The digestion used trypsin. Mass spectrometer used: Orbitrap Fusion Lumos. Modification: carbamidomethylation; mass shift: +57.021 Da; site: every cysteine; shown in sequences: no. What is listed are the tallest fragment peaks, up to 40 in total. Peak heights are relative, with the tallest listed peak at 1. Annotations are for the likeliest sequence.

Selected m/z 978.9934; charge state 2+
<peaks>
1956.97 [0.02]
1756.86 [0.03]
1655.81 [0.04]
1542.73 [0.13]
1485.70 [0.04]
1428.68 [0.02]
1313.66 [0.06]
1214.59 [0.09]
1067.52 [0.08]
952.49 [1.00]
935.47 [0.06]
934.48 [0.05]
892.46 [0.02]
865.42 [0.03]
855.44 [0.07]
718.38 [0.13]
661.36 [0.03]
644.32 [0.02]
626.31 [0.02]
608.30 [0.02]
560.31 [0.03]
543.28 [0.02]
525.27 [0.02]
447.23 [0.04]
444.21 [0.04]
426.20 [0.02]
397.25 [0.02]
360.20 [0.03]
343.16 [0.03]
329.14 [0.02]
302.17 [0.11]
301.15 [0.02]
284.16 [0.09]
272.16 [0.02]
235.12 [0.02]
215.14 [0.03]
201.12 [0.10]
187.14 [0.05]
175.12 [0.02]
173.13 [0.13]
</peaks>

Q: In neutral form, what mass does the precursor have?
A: Take the m/z, subtract 1.00728, multiply what remains by 2, and you get 1955.972 Da.

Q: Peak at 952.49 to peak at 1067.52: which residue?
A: Gap of 115.03 observed, consistent with residue mass 115.03 for aspartate (D).

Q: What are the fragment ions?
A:
- y1+, 175.12
- y4+, 360.20
- y5+, 447.23
- y6+, 560.31
- y7+, 661.36
- y8+, 718.38
- y9+, 855.44
- y10+, 952.49
- y11+, 1067.52
- y12+, 1214.59
- y13+, 1313.66
- y14+, 1428.68
- y15+, 1485.70
- y16+, 1542.73
- y17+, 1655.81
- y18+, 1756.86
- b2+, 201.12
- b3+, 302.17
- b7+, 644.32
- y10-H2O+, 934.48
- y10-NH3+, 935.47
- b3-H2O+, 284.16
- b4-H2O+, 397.25
- b7-H2O+, 626.31
- a2+, 173.13
- parent+, 1956.97
- int. TL-CO, 187.14
- int. TL, 215.14
- int. PH, 235.12
- int. TLG, 272.16
- int. GGDV, 329.14
- int. LGGD, 343.16

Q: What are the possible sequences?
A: TVTLGGDVFDPHGTLSGGAR
P(correct): 0.99

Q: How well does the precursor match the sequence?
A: The expected m/z is 978.9923, making the error +1.1 ppm.

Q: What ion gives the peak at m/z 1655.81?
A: Peak m/z 1655.81 -> y17+: the last 17 residues (LGGDVFDPHGTLSGGAR), charge 1+.

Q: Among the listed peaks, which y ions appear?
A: y1, y4, y5, y6, y7, y8, y9, y10, y11, y12, y13, y14, y15, y16, y17 and y18.